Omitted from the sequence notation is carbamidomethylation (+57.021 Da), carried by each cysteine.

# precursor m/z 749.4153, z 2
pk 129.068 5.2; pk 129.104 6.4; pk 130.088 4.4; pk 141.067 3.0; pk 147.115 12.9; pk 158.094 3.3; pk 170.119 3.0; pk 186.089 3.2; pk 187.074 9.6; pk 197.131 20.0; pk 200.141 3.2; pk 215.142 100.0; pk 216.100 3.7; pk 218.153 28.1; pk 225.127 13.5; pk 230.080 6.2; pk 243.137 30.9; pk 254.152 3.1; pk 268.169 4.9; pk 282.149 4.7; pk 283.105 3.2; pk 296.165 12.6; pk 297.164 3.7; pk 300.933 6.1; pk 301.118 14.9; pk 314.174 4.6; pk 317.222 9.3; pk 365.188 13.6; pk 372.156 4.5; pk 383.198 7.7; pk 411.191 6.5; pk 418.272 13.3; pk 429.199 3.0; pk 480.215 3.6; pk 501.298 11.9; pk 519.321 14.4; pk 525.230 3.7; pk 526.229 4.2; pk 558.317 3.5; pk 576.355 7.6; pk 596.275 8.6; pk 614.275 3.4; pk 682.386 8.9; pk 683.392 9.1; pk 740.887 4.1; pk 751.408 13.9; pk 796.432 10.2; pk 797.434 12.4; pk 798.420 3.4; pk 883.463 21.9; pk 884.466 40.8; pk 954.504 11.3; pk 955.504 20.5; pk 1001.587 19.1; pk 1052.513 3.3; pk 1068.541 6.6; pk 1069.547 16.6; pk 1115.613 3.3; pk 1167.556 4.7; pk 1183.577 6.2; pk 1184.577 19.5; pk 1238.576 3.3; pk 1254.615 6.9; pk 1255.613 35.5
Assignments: y1-NH3 = 158.094, a3 = 254.152, b3 = 282.149, b4-H2O = 365.188, b4 = 383.198, b5-NH3 = 480.215, y9++ = 501.298, y10++ = 558.317, y5 = 576.355, y9 = 1001.587
ID: (-17.03)-QAVTNPNTISSVKR - probable, 90%
PTMs: cyclisation to pyroglutamate on the N-terminus; Chemical formula: C63H108N20O22; Monoisotopic mass: 1496.7947 Da; Precursor mass error: +14.2 ppm; Intensity explained: 11%; Cleavages seen: 4 of 13; Protein: Chaperone protein DnaK (dnaK, A0AAW9JWT8); Position in protein: 56-69; Organism: Carnobacterium maltaromaticum; Measured neutral mass: 1496.816 Da; Order not fixed by the main ion series: Q1-V3, P6-I9, S10-R14

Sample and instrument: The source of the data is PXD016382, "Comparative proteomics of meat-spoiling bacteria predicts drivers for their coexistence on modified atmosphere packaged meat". Proteins were proteolysed with trypsin. Spectra were recorded on Q Exactive HF-X using HCD fragmentation.